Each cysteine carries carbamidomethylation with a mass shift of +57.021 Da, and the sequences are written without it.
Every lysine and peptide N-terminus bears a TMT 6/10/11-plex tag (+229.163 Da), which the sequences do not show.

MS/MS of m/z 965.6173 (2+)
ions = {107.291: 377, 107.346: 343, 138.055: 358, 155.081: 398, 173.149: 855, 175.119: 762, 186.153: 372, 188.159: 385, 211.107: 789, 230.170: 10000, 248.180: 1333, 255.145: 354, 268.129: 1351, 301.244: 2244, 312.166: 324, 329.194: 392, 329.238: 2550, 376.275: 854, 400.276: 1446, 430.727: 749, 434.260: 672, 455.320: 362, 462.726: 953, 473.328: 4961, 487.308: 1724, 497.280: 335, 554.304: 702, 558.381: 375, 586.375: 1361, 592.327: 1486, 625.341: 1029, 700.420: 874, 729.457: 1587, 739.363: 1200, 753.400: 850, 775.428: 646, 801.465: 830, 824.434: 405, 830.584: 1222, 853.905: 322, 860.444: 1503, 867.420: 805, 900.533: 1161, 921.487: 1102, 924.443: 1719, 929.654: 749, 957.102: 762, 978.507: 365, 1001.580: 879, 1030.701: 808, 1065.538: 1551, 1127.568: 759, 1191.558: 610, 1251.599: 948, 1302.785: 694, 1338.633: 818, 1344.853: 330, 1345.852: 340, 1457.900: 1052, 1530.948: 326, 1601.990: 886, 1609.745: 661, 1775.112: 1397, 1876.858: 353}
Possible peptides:
1. VASVNTVTVKPK [almost certain, 99%]
Modifications: only the fixed ones | Elemental formula: C79[13C]12H159N18[15N]3O23 | Error: -1.6 ppm | Bond coverage: 11 of 11 | Measured neutral mass: 1929.220 Da | Residues the ladder does not order: none
Annotation: 230.17 = cleaved tag, 301.24 = a1, 329.24 = b1, 376.28 = y1, 400.28 = b2, 455.32 = y2-H2O, 473.33 = y2, 487.31 = b3, 558.38 = a4, 586.38 = b4, 700.42 = b5, 729.46 = b10^2, 801.47 = b6, 830.58 = y3, 900.53 = b7, 929.65 = y4, 957.10 = parent-NH3^2, 1001.58 = b8, 1030.70 = y5, 1344.85 = y8, 1345.85 = y8+i, 1457.90 = b10, 1530.95 = y10, 1601.99 = y11

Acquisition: The proteins were cleaved with trypsin. The instrument was Q Exactive, and the fragmentation method was HCD.